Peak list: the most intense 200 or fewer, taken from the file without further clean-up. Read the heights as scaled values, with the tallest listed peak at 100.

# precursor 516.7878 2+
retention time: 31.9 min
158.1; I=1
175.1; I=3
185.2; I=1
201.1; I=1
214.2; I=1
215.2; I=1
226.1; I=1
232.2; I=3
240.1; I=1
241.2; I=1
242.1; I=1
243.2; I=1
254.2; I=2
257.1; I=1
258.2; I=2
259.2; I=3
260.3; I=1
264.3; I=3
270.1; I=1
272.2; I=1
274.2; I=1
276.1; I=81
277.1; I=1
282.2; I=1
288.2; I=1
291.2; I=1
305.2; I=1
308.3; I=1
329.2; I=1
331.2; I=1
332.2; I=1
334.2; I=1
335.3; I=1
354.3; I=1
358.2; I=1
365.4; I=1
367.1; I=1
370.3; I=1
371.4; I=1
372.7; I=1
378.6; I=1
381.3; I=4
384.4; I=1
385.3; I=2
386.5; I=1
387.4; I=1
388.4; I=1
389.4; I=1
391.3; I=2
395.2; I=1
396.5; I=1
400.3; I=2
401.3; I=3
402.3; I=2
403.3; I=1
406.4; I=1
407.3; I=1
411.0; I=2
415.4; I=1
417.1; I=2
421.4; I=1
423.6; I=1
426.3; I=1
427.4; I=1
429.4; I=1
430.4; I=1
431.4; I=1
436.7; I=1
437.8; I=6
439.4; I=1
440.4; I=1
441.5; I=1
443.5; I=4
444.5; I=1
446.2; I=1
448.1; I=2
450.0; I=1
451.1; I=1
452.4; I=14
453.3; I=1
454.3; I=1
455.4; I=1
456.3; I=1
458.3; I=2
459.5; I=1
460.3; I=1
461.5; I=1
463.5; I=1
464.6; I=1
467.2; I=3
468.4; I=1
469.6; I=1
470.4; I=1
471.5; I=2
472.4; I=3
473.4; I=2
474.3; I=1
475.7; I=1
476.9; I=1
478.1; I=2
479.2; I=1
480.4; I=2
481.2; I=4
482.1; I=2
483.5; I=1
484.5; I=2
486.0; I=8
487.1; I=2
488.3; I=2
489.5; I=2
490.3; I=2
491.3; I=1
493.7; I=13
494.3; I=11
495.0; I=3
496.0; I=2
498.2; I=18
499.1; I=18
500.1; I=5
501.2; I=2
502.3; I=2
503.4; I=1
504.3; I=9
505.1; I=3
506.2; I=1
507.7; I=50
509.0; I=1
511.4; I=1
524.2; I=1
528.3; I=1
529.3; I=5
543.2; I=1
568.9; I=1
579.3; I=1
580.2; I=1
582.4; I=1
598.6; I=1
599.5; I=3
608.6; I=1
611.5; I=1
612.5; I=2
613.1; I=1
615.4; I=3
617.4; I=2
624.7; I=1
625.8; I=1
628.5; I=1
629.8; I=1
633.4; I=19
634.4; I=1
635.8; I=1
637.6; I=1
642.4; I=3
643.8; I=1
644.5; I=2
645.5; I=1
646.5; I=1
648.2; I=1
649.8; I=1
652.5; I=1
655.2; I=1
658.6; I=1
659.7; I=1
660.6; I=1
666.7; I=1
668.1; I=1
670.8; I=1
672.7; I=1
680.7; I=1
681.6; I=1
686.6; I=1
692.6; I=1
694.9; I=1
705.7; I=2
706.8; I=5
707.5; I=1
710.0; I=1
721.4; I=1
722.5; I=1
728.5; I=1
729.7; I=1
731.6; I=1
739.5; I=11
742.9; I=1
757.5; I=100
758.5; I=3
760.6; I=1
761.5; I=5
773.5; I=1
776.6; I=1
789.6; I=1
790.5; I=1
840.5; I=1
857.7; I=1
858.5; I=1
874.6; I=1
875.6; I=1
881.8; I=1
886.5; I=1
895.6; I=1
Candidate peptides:
1) ASLKEIDTR [0.99]
Mods: none | Calculated monoisotopic mass: 1031.5611 Da | Error: -0.1 ppm | Matched intensity: 51% | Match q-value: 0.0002 | Source protein: ATP synthase gamma chain (atpG, A6QIU8) | Position in protein: 2-10 | Measured neutral mass: 1031.561 Da | Stretches of unproven order: A1-L3
Explained peaks: 757.5 is b7; 276.1 is y2; 507.7 is precursor-H2O 2+; 633.4 is y5; 739.5 is b7-H2O; 504.3 is y4; 761.5 is y6; 529.3 is b5; 381.3 is y6 2+; 505.1 is y4 M+1; 758.5 is b7 M+1; 642.4 is b6; 259.2 is y2-NH3; 615.4 is y5-H2O; 175.1 is y1; 400.3 is b4; 258.2 is y2-H2O; 634.4 is y5 M+1

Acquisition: Sample species: Staphylococcus aureus subsp. aureus str. Newman. The proteins were cleaved with trypsin. Acquired with CID fragmentation. Expect fragment mass errors of up to 0.5 m/z.